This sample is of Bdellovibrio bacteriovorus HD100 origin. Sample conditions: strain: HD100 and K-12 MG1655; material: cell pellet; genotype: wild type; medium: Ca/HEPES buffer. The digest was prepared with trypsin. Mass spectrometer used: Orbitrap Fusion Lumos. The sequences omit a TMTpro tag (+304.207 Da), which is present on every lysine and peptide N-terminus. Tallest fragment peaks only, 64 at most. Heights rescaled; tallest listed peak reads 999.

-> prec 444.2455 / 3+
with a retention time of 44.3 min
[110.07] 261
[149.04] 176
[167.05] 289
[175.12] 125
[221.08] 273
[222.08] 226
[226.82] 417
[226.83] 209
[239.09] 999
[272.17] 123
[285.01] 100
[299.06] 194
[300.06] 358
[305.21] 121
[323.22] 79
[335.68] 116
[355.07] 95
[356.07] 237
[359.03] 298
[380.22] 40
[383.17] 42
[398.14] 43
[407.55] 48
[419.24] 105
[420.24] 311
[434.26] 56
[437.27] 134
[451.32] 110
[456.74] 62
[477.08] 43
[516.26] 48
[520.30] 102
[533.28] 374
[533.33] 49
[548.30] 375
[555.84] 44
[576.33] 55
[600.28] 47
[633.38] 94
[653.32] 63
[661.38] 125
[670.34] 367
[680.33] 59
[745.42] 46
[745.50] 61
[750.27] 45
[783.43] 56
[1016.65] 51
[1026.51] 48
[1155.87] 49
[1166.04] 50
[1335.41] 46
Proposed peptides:
1) DQIHNMIR	almost certain
Modifications: only the fixed ones
Elemental formula: C50[13C]7H96N16[15N]2O16S
Share of listed intensity explained: 34%
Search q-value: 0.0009
Protein's organism: Bdellovibrio bacteriovorus
Neutral mass: 1329.715 Da
Stretches of unproven order: M6-I7
Peak labels: {"Imm-H": 110.07, "y1": 175.12, "cleaved tag": 305.21, "y5++": 335.68, "y3": 419.24, "b1": 420.24, "b5++": 456.74, "y4-NH3": 516.26, "a2": 520.30, "y4": 533.28, "b2": 548.30, "a3": 633.38, "y5-NH3": 653.32, "b3": 661.38, "y5": 670.34, "y6": 783.43}